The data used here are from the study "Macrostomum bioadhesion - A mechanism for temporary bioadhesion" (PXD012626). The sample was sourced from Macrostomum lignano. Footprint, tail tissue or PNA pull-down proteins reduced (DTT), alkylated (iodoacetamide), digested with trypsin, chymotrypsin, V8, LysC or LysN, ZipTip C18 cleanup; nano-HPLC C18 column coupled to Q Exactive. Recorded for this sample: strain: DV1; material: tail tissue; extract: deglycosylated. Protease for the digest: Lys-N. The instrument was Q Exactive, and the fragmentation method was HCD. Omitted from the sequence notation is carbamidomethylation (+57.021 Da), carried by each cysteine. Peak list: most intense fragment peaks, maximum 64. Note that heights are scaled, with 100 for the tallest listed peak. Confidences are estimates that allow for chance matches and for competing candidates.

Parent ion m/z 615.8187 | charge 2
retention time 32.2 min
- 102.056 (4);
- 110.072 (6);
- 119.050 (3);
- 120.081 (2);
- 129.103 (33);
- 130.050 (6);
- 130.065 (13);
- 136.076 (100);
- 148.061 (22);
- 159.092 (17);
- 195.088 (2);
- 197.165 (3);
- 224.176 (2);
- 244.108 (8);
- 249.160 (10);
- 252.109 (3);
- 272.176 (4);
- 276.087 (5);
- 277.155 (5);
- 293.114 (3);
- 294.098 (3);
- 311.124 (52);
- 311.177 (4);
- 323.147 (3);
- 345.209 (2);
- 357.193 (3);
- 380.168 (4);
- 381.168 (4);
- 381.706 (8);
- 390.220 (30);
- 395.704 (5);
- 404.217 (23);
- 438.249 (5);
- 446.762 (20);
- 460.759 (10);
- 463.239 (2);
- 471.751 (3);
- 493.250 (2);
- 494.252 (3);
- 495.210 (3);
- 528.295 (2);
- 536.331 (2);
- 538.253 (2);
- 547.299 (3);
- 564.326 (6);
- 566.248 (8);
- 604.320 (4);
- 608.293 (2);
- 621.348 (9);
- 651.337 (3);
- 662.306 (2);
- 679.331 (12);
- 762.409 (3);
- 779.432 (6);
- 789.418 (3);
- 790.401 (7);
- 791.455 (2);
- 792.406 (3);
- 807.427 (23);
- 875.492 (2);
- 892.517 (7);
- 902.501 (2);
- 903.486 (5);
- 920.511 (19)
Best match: KLANHGWIYE (near certain)
Precursor error: +2.9 ppm; Explained intensity: 69%; Cleavages seen: 5 of 9; Measured neutral mass: 1229.623 Da
Fragment matches:
* 102.056 = E immonium
* 110.072 = H immonium
* 130.050 = y1-H2O+
* 136.076 = Y immonium
* 148.061 = y1+
* 159.092 = W immonium
* 195.088 = int(HG)
* 224.176 = b2-H2O+
* 244.108 = int(GW)
* 249.160 = int(IY-CO)
* 252.109 = int(NH)
* 277.155 = int(IY)
* 293.114 = y2-H2O+
* 311.124 = y2+
* 311.177 = b6++
* 323.147 = int(ANH)
* 357.193 = int(GWI)
* 380.168 = int(ANHG)
* 381.168 = int(HGW)
* 395.704 = b7-NH3++
* 404.217 = b7++
* 460.759 = b8++
* 494.252 = int(HGWI)
* 495.210 = int(NHGW)
* 536.331 = a5+
* 547.299 = b5-NH3+
* 564.326 = b5+
* 604.320 = b6-NH3+
* 621.348 = b6+
* 779.432 = a7+
* 789.418 = b7-H2O+
* 790.401 = b7-NH3+
* 807.427 = b7+
* 892.517 = a8+
* 902.501 = b8-H2O+
* 903.486 = b8-NH3+
* 920.511 = b8+